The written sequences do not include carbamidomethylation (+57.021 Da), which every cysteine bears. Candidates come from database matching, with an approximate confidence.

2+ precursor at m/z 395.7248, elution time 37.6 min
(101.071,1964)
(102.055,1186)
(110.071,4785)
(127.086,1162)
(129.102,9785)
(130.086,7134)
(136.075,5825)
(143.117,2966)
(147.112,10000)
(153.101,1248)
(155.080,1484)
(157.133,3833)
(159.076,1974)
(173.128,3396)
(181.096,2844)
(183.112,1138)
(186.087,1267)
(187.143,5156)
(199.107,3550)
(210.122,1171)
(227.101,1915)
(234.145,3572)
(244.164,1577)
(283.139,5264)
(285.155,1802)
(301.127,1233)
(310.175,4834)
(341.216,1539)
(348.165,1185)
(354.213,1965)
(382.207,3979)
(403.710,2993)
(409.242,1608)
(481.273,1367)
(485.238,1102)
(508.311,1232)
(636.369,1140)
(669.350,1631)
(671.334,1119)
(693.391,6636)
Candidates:
* PGQVVYK | very high
Modifications: none; Chemical formula: C37H59N9O10; Bonds covered: 6 of 6; Organism: Homo sapiens; Residues whose order the peaks leave open: none
Annotated peaks: 101.07 [imm. Q], 127.09 [a2], 129.10 [y1-H2O], 130.09 [y1-NH3], 136.08 [imm. Y], 147.11 [y1], 155.08 [b2], 186.09 [int GQ], 283.14 [b3], 285.16 [int GQV], 310.18 [y2], 354.21 [a4], 382.21 [b4], 409.24 [y3], 481.27 [b5], 508.31 [y4], 636.37 [y5], 693.39 [y6]

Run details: organism=Homo sapiens. The sample: material: colorectal tissue, microdissected cells (FFPE); clinical group: normal mucosa. Enzyme: trypsin. Fragmentation type: HCD.